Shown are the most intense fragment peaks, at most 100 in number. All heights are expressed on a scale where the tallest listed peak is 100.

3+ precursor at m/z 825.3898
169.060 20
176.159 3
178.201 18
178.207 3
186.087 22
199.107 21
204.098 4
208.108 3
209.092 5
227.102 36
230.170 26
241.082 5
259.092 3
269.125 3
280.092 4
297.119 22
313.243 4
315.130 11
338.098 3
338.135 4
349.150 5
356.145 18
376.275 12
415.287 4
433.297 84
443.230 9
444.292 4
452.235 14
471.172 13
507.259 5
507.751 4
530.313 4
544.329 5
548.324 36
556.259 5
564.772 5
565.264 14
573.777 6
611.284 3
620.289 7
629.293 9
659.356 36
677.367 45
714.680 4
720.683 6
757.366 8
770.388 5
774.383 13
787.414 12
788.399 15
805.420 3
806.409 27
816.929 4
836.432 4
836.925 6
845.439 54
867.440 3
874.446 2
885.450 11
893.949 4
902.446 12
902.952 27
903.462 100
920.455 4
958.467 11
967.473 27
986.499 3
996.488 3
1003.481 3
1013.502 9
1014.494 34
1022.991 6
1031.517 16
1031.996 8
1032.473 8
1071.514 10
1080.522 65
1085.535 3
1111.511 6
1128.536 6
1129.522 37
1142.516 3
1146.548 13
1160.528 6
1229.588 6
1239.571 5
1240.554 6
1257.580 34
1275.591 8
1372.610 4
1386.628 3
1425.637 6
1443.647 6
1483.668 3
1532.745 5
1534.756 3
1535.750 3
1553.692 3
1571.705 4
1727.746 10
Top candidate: EGQPEEDGK[TMT6plex]EDQPEEDGK[TMT6plex] 0.99
Chemical formula: C96[13C]8H162N24[15N]2O43
Mass error: -0.9 ppm
Cleavages seen: 15 of 17
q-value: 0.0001
Source protein: High mobility group nucleosome-binding domain-containing protein 5 (Hmgn5, Q9JL35)
Taxon: Mus musculus
Neutral mass: 2473.148 Da
Fragment ions: y1 (376.28) | y2 (433.30) | y3 (548.32) | y4 (677.37) | y5 (806.41) | y6 (903.46) | y6^2 (452.24) | y7 (1031.52) | y8 (1146.55) | y8^2 (573.78) | y9 (1275.59) | y10^2 (816.93) | y11^2 (845.44) | y12^2 (902.95) | y13^2 (967.47) | y14^2 (1032.00) | y15^2 (1080.52) | y15^3 (720.68) | b3 (315.13) | b11 (1443.65) | b12 (1571.71) | y2-H2O (415.29) | y3-H2O (530.31) | y4-H2O (659.36) | y5-H2O (788.40) | y6-H2O (885.45) | y6-H2O^2 (443.23) | y7-H2O (1013.50) | y7-NH3 (1014.49) | y7-H2O^2 (507.26) | y7-NH3^2 (507.75) | y8-H2O (1128.54) | y8-NH3 (1129.52) | y8-H2O^2 (564.77) | y8-NH3^2 (565.26) | y9-H2O (1257.58) | y9-H2O^2 (629.29) | y11-H2O^2 (836.43) | y11-NH3^2 (836.93) | y12-H2O^2 (893.95) | y13-H2O^2 (958.47) | y14-H2O^2 (1022.99) | y15-H2O^2 (1071.51) | b2-H2O (169.06) | b3-H2O (297.12) | b11-H2O (1425.64) | b12-H2O (1553.69) | int. GQ (186.09) | int. PE-CO (199.11) | int. PE-H2O (209.09) | int. PE (227.10) | int. EE-H2O (241.08) | int. EE (259.09) | int. PEE-H2O (338.14) | int. PEE (356.15) | int. PEED (471.17) | int. GK[TMT6plex]E (544.33) | whole tag (230.17)

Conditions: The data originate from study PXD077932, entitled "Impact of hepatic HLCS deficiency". The sample comes from Mus musculus. Conditions of this sample: run type: fraction series; material: liver; genotype: Hlcs floxed; time: 24 h fasted; tmt mix: eGFP-injected control and iCre-injected Hlcs liver knockout; fraction: 11. The proteins underwent trypsin digestion. Instrument = Orbitrap Fusion Lumos; fragmentation = HCD.